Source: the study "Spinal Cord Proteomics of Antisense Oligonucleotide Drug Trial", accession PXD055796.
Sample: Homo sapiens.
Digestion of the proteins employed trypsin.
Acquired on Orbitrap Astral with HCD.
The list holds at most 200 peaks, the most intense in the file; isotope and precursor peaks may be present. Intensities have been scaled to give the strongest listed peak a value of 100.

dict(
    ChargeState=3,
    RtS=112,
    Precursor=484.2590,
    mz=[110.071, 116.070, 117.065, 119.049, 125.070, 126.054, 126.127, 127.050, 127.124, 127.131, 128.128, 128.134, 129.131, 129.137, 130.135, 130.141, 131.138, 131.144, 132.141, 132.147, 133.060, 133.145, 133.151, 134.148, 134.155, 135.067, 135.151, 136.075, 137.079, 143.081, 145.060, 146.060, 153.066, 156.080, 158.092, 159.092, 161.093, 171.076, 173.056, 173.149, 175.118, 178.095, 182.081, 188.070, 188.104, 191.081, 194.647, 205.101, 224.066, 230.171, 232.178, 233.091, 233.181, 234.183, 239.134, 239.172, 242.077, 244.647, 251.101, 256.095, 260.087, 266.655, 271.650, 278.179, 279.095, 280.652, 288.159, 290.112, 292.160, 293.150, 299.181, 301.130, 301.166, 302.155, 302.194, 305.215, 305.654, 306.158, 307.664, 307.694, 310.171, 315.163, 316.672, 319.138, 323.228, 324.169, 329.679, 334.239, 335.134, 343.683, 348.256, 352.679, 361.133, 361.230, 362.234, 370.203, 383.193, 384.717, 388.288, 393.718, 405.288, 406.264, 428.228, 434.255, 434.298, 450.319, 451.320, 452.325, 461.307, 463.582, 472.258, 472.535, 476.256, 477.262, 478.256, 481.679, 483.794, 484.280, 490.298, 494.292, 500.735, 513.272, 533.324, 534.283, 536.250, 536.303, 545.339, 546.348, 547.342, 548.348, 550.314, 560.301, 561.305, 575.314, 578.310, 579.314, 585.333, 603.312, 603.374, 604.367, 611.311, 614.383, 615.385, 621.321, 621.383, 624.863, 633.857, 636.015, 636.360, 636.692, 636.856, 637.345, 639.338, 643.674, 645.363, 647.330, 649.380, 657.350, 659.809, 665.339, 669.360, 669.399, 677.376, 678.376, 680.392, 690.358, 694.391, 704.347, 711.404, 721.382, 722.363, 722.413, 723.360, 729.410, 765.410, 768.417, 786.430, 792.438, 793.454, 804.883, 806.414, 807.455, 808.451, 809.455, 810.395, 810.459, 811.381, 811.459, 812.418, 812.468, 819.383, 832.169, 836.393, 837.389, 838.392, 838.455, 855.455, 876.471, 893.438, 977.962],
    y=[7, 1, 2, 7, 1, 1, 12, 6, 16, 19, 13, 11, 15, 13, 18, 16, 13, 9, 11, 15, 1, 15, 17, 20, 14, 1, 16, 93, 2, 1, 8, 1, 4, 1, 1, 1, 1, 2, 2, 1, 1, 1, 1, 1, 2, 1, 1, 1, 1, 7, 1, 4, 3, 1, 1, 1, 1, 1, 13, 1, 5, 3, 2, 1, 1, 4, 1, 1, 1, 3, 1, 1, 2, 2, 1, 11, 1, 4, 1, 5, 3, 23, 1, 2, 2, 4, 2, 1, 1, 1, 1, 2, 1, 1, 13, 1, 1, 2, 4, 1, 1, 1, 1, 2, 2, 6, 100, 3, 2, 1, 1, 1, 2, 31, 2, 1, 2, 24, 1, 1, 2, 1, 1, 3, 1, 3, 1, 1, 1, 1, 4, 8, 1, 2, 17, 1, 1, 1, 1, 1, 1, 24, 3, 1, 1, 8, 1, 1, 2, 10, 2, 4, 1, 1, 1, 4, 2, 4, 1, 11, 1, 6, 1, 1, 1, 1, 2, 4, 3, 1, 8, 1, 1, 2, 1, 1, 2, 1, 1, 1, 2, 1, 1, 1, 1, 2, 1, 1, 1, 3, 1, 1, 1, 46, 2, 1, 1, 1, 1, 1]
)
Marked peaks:
* 451.320 = y1
* 614.383 = y2
* 307.694 = y2^2+
* 729.410 = y3
* 786.430 = y4
* 393.718 = y4^2+
* 362.234 = b1
* 477.262 = b2
* 578.310 = b3
* 665.339 = b4
* 722.363 = b5
* 837.389 = b6
* 434.298 = y1-NH3
* 299.181 = y2-NH3^2+
* 711.404 = y3-H2O
* 768.417 = y4-H2O
* 384.717 = y4-H2O^2+
* 855.455 = y5-H2O
* 428.228 = y5-H2O^2+
* 560.301 = b3-H2O
* 647.330 = b4-H2O
* 704.347 = b5-H2O
* 819.383 = b6-H2O
* 334.239 = a1
* 550.314 = a3
* 637.345 = a4
* 478.256 = precursor-H2O^3+
* 117.065 = SG-CO internal
* 127.050 = SG-H2O internal
* 145.060 = SG internal
* 173.056 = GD internal
* 242.077 = SGD-H2O internal
* 251.101 = DY-CO internal
* 260.087 = SGD internal
* 279.095 = DY internal
* 361.133 = DTSG internal
* 136.075 = immonium Y
* 305.215 = cleaved tag
* 126.127 = tag reporter
* 127.124 = tag reporter
* 127.131 = tag reporter
* 128.128 = tag reporter
* 128.134 = tag reporter
* 129.131 = tag reporter
* 129.137 = tag reporter
* 130.135 = tag reporter
* 130.141 = tag reporter
* 131.138 = tag reporter
* 131.144 = tag reporter
* 132.141 = tag reporter
* 132.147 = tag reporter
* 133.145 = tag reporter
* 133.151 = tag reporter
* 134.148 = tag reporter
* 134.155 = tag reporter
* 135.151 = tag reporter
* 137.079 = immonium Y M+1
* 452.325 = y1 M+1
* 561.305 = b3-H2O M+1
* 579.314 = b3 M+1
* 615.385 = y2 M+1
* 838.392 = b6 M+1
Candidates:
1) [TMTpro]-GDTSGDYK[TMTpro]: 99%
Modifications: a TMTpro tag on the N-terminus and a TMTpro tag on K8; Chemical formula: C50[13C]14H101N11[15N]4O22; Calculated monoisotopic mass: 1449.7597 Da; Precursor error: -3.1 ppm; Share of listed intensity explained: 73%; Backbone bonds with an ion: 7 of 7; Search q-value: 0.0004; Protein match: Annexin A5 (ANXA5, P08758); Position in protein: 302-309; Protein's organism: Homo sapiens